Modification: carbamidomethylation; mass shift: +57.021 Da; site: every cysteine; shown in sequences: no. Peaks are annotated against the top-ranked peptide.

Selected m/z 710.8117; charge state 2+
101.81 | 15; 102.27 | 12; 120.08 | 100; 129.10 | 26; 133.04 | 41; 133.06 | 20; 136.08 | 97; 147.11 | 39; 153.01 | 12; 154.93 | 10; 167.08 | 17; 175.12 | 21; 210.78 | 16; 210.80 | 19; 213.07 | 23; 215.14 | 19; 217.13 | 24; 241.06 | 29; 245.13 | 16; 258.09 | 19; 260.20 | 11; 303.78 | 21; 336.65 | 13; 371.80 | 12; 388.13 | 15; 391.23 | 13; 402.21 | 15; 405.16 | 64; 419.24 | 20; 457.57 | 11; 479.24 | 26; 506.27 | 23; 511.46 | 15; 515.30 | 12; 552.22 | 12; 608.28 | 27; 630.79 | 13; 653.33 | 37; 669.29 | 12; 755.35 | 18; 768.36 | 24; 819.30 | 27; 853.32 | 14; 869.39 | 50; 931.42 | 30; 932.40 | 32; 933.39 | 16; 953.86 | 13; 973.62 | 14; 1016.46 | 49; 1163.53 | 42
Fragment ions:
- 120.08: immonium F
- 129.10: y1-H2O+
- 133.04: a1+
- 147.11: y1+
- 217.13: int PF-CO
- 245.13: int PF
- 258.09: b2+
- 260.20: y2+
- 391.23: y3+
- 405.16: b3+
- 552.22: b4+
- 608.28: y5+
- 630.79: y10++
- 755.35: y6+
- 853.32: b7-NH3+
- 869.39: y7+
- 1016.46: y8+
- 1163.53: y9+
Sequence: CPFFNFGCMLK (prob. 99%)
Modified residues: only the fixed ones
Molecular formula: C65H93N15O15S3
Mass error: -3.5 ppm
Explained intensity: 45%
Cleavages seen: 9 of 10
Measured neutral mass: 1419.609 Da
Residues whose order the peaks leave open: G7-C8

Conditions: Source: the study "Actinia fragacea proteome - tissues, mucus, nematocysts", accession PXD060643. The origin of the sample is Actinia fragacea. Experimental condition: extract: SDT buffer protein extract, trypsin digest. Proteolysis: trypsin. MS instrument: Q Exactive HF | fragmentation: HCD.